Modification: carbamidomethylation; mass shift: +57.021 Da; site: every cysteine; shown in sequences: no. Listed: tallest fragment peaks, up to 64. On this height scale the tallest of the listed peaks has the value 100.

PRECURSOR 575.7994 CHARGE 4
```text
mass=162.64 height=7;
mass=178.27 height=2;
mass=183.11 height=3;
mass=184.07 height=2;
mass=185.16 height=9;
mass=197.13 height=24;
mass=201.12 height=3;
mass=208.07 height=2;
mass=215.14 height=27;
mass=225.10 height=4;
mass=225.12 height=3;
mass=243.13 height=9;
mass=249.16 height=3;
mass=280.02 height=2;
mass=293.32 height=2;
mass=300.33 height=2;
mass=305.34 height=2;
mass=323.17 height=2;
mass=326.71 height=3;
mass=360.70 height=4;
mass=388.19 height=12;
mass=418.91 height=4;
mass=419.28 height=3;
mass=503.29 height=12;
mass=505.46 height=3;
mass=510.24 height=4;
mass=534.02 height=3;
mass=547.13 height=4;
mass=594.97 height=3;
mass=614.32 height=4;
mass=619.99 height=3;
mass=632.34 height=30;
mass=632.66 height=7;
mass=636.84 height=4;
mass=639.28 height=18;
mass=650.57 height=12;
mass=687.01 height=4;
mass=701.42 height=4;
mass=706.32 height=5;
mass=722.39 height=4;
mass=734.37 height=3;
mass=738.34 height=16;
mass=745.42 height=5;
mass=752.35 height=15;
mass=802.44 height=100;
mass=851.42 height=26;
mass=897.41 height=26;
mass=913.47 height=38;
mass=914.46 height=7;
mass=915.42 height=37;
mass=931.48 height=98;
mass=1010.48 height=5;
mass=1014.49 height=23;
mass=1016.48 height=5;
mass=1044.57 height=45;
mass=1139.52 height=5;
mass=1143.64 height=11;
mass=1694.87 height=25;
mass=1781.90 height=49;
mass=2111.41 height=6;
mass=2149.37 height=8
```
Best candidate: ELYLSHN[+0.9840]GIEVIEGLENNKK, probability 0.80
Measured neutral mass: 2299.168 Da
Identified fragments: internal LS-H2O = 183.11, internal LS = 201.12, a2 = 215.14, internal SH = 225.10, b2-H2O = 225.12, b2 = 243.13, y4 = 503.29, y5-H2O = 614.32, y5 = 632.34, y11++ = 636.84, y6 = 745.42, y7 = 802.44, b8-H2O = 897.41, y8-H2O = 913.47, y8-NH3 = 914.46, b8 = 915.42, y8 = 931.48, y9 = 1044.57, y10 = 1143.64, y15 = 1694.87, y16 = 1781.90

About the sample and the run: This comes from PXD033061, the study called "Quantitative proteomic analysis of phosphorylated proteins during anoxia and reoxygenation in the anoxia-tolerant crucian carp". Sample source (organism): Carassius carassius. Conditions of this sample: material: brain; extract: phosphopeptides (TiO2 enrichment). Peptides were produced with trypsin as the protease. What were the spectra measured on? Q Exactive.